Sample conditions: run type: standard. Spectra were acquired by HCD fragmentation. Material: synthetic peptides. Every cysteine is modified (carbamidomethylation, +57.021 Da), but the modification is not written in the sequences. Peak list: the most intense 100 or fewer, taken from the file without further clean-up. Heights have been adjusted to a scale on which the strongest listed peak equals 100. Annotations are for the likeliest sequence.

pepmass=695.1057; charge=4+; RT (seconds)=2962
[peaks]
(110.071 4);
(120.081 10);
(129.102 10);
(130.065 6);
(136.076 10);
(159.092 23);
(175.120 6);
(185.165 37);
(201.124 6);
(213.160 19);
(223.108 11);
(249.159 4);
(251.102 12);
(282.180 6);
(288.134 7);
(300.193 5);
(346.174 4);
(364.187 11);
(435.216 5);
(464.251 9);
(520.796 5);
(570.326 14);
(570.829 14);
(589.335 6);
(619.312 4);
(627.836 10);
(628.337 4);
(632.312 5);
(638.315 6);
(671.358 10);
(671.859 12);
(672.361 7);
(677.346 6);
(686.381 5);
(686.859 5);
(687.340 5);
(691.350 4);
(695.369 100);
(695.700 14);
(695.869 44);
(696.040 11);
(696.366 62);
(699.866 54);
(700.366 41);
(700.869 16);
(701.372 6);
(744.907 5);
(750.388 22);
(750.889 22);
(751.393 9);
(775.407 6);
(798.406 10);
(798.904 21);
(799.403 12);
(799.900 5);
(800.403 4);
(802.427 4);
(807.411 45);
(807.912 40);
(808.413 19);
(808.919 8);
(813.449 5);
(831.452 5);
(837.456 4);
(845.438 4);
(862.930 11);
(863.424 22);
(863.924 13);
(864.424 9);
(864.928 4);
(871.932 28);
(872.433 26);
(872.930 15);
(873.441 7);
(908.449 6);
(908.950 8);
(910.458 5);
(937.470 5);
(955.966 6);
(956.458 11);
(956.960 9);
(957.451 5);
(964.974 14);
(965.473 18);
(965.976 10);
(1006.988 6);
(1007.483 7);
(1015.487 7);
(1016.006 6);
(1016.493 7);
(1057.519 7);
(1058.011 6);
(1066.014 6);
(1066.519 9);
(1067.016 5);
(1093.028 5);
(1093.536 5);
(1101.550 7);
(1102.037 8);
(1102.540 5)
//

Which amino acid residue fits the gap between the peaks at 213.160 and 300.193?
That is a gap of 87.033, so it matches serine (S) (residue mass 87.032).

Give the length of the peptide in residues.
Its length is 24 residues.

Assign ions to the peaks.
- 175.120: y1 +R
- 464.251: y7(2+)
- 520.796: y8(2+) +L
- 570.326: y9(2+) +V
- 627.836: y10(2+) +D
- 671.358: y11(2+) +S
- 699.866: y12(2+) +G
- 750.388: y13(2+) +T
- 807.411: y14(2+) +N
- 871.932: y15(2+) +E
- 964.974: y16(2+) +W
- 1015.487: y17(2+) +T
- 677.346: y17(3+)
- 1066.014: y18(2+) +T
- 1101.550: y19(2+) +A
- 213.160: b2 +VL
- 300.193: b3 +S
- 910.458: y7-NH3
- 691.350: y12-NH3(2+)
- 798.406: y14-H2O(2+)
- 798.904: y14-NH3(2+)
- 862.930: y15-H2O(2+)
- 863.424: y15-NH3(2+)
- 955.966: y16-H2O(2+)
- 956.458: y16-NH3(2+)
- 1006.988: y17-NH3(2+)
- 1057.519: y18-NH3(2+)
- 1093.028: y19-NH3(2+)
- 282.180: b3-H2O
- 831.452: b8-H2O
- 185.165: a2
- 201.124: int(LS)
- 223.108: int(SY-CO)
- 251.102: int(SY)
- 288.134: int(TW)
- 346.174: int(LSY-H2O)
- 364.187: int(LSY)
- 110.071: imm H
- 120.081: imm F
- 136.076: imm Y
- 159.092: imm W
- 570.829: y9(2+)+i
- 628.337: y10(2+)+i
- 671.859: y11(2+)+i
- 672.361: y11(2+)+2i
- 700.366: y12(2+)+i
- 700.869: y12(2+)+2i
- 701.372: y12(2+)+3i
- 750.889: y13(2+)+i
- 751.393: y13(2+)+2i
- 799.403: y14-NH3(2+)+i
- 799.900: y14-NH3(2+)+2i
- 800.403: y14-NH3(2+)+3i
- 807.912: y14(2+)+i
- 808.413: y14(2+)+2i
- 808.919: y14(2+)+3i
- 863.924: y15-NH3(2+)+i
- 864.424: y15-NH3(2+)+2i
- 864.928: y15-NH3(2+)+3i
- 872.433: y15(2+)+i
- 872.930: y15(2+)+2i
- 956.960: y16-NH3(2+)+i
- 965.473: y16(2+)+i
- 965.976: y16(2+)+2i
- 1007.483: y17-NH3(2+)+i
- 1066.519: y18(2+)+i
- 1067.016: y18(2+)+2i
- 1093.536: y19-NH3(2+)+i

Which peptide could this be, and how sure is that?
VLSYLATTWENTGSDVLPFQHSRR
Match probability: 99%

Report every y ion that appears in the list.
y1, y7, y8, y9, y10, y11, y12, y13, y14, y15, y16, y17, y18 and y19.